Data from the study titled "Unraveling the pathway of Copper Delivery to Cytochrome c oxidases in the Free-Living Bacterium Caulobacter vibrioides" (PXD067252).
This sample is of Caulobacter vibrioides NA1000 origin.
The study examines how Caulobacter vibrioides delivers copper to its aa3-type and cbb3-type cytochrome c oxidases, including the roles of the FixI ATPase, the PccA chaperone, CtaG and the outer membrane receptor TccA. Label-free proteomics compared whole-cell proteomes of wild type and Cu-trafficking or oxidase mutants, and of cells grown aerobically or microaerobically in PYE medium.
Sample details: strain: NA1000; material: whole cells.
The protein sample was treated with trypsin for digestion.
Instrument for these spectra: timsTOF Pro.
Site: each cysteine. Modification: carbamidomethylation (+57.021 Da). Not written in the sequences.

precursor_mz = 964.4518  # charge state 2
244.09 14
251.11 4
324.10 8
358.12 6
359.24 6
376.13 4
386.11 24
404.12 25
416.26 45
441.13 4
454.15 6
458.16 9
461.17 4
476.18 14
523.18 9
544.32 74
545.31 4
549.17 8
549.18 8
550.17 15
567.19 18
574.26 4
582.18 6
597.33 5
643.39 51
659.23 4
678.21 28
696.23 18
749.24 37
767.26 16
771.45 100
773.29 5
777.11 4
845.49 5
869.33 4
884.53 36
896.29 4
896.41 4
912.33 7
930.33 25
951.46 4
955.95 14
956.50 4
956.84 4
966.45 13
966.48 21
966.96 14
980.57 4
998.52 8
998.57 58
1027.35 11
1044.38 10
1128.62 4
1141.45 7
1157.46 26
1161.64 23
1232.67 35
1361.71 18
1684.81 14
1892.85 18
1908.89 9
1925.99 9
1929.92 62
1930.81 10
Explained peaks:
- 359.24: y3
- 416.26: y4
- 544.32: y5
- 643.39: y6
- 771.45: y7
- 884.53: y8
- 998.57: y9
- 1161.64: y10
- 1232.67: y11
- 1361.71: y12
- 1684.81: y14
- 244.09: b2
- 404.12: b3
- 567.19: b4
- 696.23: b5
- 767.26: b6
- 930.33: b7
- 1044.38: b8
- 1157.46: b9
- 386.11: b3-H2O
- 549.18: b4-H2O
- 678.21: b5-H2O
- 749.24: b6-H2O
- 912.33: b7-H2O
- 1027.35: b8-NH3
- 376.13: a3
- 955.95: precursor-NH3++
Possible peptides:
1. ENCYEAYNIQVQGLAR	99%
Elemental formula: C82H126N24O28S
Calculated mass: 1926.8894 Da
Precursor error: -0.2 ppm
Cleavages seen: 12 of 15
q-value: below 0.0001
From protein: Glutamine-dependent NAD(+) synthetase (nadE, A0A0H3CE54)
Location: 341-356
Protein's organism: Caulobacter vibrioides